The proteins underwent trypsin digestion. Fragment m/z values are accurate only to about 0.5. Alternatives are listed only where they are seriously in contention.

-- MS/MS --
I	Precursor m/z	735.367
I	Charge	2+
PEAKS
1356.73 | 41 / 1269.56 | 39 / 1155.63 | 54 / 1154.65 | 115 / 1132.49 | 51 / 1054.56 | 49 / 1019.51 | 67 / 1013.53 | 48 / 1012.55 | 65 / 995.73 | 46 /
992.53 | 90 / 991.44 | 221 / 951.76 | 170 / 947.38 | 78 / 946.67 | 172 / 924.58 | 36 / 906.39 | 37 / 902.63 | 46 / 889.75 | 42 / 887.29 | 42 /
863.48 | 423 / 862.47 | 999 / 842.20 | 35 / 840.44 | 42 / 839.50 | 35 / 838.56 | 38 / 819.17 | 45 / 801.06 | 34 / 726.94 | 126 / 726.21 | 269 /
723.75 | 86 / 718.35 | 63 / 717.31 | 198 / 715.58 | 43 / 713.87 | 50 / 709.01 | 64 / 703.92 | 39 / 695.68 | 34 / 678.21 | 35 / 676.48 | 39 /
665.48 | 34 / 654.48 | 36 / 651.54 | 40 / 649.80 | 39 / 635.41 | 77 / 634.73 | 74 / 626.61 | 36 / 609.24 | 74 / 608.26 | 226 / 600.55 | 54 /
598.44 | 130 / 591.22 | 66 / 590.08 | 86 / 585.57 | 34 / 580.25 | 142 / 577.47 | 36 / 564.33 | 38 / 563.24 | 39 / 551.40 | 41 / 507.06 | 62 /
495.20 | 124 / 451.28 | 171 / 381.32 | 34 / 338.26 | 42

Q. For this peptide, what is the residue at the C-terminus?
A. Arginine [R].

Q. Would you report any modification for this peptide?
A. No, none.

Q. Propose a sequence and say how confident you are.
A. ISDYEPNSILYR
How sure: 0.99

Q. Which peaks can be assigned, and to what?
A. y_7 862.47; y_7+i 863.48; parent-H2O^2 726.21; b_5 608.26; y_8 991.44; y_3 451.28; a_5 580.25; y_9 1154.65; y_8+i 992.53; y_10^2 635.41; b_5+i 609.24; b_9 1019.51; y_9+i 1155.63; b_10 1132.49; y_2 338.26; y_11 1356.73; y_10 1269.56; y_4 564.33; b_8 906.39